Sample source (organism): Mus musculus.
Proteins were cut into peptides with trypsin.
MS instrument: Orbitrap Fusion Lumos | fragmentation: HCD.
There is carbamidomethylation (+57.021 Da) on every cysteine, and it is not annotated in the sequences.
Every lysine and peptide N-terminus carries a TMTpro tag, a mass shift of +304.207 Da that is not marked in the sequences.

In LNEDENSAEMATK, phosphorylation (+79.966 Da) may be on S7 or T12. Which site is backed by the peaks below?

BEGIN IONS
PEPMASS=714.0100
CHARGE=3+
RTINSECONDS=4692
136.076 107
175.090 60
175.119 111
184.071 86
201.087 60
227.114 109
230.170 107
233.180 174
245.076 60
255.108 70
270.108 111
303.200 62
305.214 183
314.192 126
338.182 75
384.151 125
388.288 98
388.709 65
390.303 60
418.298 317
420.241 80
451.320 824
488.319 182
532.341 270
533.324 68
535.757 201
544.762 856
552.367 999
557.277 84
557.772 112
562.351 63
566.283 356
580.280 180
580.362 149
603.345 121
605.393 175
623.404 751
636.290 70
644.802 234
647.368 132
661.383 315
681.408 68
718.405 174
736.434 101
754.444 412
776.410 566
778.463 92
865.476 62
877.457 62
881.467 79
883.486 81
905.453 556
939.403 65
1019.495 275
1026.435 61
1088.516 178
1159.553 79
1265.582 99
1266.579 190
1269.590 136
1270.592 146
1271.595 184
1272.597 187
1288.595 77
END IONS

The modified residue is S7: LNEDENS[+79.9663]AEMATK. Agreement with y2 at 552.367, y3 at 623.404 and y4 at 754.444 is found for S7 but not for T12.

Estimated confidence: very strong
Matched peaks:
| m/z | ion |
|---|---|
| 201.087 | int. AE |
| 245.076 | int. ED |
| 303.200 | y3-H2O^2+ |
| 305.214 | tag ion |
| 390.303 | a1 |
| 418.298 | b1 |
| 451.320 | y1 |
| 532.341 | b2 |
| 552.367 | y2 |
| 605.393 | y3-H2O |
| 623.404 | y3 |
| 661.383 | b3 |
| 736.434 | y4-H2O |
| 754.444 | y4 |
| 776.410 | b4 |
| 865.476 | y5-H2O |
| 877.457 | a5 |
| 883.486 | y5 |
| 905.453 | b5 |
| 1019.495 | b6 |
| 1088.516 | b7-H3PO4 |
| 1159.553 | b8-H3PO4 |
| 1288.595 | b9-H3PO4 |